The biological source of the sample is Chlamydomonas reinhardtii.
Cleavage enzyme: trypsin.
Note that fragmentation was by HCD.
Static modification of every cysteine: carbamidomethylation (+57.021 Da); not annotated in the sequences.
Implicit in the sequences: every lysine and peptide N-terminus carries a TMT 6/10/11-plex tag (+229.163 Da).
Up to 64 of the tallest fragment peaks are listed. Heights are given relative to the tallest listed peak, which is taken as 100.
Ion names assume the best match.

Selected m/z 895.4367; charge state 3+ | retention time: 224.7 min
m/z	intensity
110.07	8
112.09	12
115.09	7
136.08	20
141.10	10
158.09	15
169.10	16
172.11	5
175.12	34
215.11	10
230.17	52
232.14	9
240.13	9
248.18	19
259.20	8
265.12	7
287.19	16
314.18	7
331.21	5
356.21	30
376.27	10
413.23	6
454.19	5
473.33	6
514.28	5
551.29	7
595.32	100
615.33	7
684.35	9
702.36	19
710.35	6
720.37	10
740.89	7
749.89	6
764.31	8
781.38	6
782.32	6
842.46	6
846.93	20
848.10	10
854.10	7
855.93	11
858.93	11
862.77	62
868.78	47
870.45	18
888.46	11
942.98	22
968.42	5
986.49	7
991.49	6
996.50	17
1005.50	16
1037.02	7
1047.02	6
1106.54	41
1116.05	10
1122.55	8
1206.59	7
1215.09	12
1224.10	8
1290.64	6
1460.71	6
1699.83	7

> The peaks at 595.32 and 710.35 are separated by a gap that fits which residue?
The observed gap, 115.03, agrees with the residue mass of aspartate (D), 115.03.

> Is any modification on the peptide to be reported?
Yes, the peptide has phosphorylation on S2.

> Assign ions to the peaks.
immonium R-NH3	112.09
immonium Y	136.08
internal-PA-CO	141.10
y1-NH3	158.09
internal-PA	169.10
y1	175.12
y2-NH3	215.11
whole tag	230.17
y2	232.14
internal-APA	240.13
a1	259.20
internal-TY	265.12
b1	287.19
y3-NH3	314.18
y3	331.21
b2-H3PO4	356.21
b3-H3PO4	413.23
b2	454.19
b4-H3PO4	514.28
y5	595.32
b5-H3PO4	615.33
b6-H3PO4	702.36
y6	710.35
b15-H3PO4++	740.89
y7	781.38
b6-H2O	782.32
b17-H3PO4++	846.93
y17++	858.93
prec-H3PO4+++	862.77
b8-H3PO4	870.45
y19++	942.98
b8	968.42
y20++	986.49
y9-H2O	991.49
b20-H3PO4++	996.50
y21++	1037.02
b21-H3PO4++	1047.02
y10	1106.54
y23++	1116.05
y14-NH3	1460.71
y17-NH3	1699.83

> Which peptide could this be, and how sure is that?
GS(ph)GTTSPAPAAGTGRPDLADTYVGR
Est. probability: 99%
Lower-ranked matches: none close

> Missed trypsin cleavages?
None were missed.